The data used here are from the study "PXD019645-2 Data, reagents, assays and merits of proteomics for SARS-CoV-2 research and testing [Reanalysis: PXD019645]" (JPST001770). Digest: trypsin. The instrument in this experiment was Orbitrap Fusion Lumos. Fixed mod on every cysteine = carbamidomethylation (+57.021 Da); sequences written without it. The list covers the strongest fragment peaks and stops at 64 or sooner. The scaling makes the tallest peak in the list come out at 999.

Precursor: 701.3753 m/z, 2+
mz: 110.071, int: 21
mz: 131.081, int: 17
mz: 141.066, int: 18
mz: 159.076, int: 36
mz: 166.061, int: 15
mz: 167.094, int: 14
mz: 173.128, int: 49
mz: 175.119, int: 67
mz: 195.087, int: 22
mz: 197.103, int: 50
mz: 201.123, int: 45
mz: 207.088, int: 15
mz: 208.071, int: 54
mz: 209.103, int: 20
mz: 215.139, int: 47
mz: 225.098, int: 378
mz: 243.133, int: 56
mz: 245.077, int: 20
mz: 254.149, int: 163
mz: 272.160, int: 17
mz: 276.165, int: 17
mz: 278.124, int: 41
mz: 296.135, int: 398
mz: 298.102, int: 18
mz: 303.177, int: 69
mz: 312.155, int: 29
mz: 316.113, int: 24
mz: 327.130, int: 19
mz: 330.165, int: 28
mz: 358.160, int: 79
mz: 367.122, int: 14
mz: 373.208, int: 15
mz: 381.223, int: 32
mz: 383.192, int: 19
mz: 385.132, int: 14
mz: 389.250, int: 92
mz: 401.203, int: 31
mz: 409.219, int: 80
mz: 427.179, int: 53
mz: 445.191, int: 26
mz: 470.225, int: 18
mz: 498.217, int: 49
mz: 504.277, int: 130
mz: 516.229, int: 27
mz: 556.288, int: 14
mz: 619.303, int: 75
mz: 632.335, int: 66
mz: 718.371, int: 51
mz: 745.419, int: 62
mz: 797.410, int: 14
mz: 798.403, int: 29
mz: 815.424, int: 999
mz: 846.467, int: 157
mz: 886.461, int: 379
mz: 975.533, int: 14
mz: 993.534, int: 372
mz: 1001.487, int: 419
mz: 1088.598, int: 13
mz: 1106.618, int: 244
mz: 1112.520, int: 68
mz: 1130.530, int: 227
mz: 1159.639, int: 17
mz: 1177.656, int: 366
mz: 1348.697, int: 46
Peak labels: 175.119 y1 +R, 303.177 y2 +Q, 632.335 y5 +SLE, 745.419 y6 +I, 846.467 y7 +T, 993.534 y8 +F, 1106.618 y9 +I, 1177.656 y10 +A, 225.098 b2 +SH, 296.135 b3 +A, 409.219 b4 +I, 556.288 b5 +F, 975.533 y8-H2O, 1088.598 y9-H2O, 1159.639 y10-H2O, 207.088 b2-H2O, 278.124 b3-H2O, 197.103 a2, 381.223 a4, 173.128 int IS-CO, 201.123 int IS, 209.103 int HA, 215.139 int TI, 243.133 int LE, 312.155 int SLE-H2O, 330.165 int SLE, 110.071 Imm-H
Proposed peptide: SHAIFTISLEQR [50%]; else SHAIFTISIEQR [50%]
Neutral mass: 1400.736 Da